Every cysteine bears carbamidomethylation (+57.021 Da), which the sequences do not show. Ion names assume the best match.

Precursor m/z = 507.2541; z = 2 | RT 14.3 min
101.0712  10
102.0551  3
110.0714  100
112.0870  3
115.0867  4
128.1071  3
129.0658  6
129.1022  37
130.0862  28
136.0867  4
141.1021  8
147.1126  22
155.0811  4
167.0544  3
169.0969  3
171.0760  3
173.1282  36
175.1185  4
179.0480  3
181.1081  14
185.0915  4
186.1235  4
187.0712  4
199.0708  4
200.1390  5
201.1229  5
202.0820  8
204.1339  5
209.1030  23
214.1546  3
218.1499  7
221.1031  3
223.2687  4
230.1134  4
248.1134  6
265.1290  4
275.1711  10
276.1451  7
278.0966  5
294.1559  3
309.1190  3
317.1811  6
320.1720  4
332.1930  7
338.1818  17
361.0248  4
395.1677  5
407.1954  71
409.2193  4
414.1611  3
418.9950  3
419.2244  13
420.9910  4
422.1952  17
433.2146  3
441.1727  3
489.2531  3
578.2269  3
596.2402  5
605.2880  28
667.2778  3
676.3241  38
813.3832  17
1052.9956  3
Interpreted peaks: 101.0712 [int(AG-CO)] | 102.0551 [E immonium] | 110.0714 [H immonium] | 129.0658 [int(AG)] | 129.1022 [y1-H2O] | 130.0862 [y1-NH3] | 147.1126 [y1] | 173.1282 [a2] | 181.1081 [int(HA-CO)] | 187.0712 [int(GE)] | 200.1390 [y2-H2O] | 201.1229 [b2] | 202.0820 [int(SGG)] | 209.1030 [int(HA)] | 218.1499 [y2] | 275.1711 [y3] | 320.1720 [b3-H2O] | 332.1930 [y4] | 338.1818 [b3] | 395.1677 [int(HAGE)] | 407.1954 [y9^2] | 409.2193 [b4] | 419.2244 [y5] | 605.2880 [y7] | 676.3241 [y8] | 813.3832 [y9]
Assignment: TVHAGESGGAK
P(correct): 0.99
Mods: none | Calculated mass: 1012.4938 Da | Precursor mass error: -0.1 ppm | Explained intensity: 77% | Bond coverage: 8 of 10 | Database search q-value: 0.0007 | Stretches of unproven order: T1-V2, G5-E6

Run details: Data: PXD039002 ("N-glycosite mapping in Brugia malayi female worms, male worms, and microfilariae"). The sample was taken from Brugia malayi. Recorded for this sample: material: microfilariae; time: microfilariae; treatment: PNGase F deglycosylation in 18O water; extract: total tryptic peptides (no enrichment). The digest was prepared with trypsin. Mass spectrometer: Q Exactive. Fragmentation method: HCD.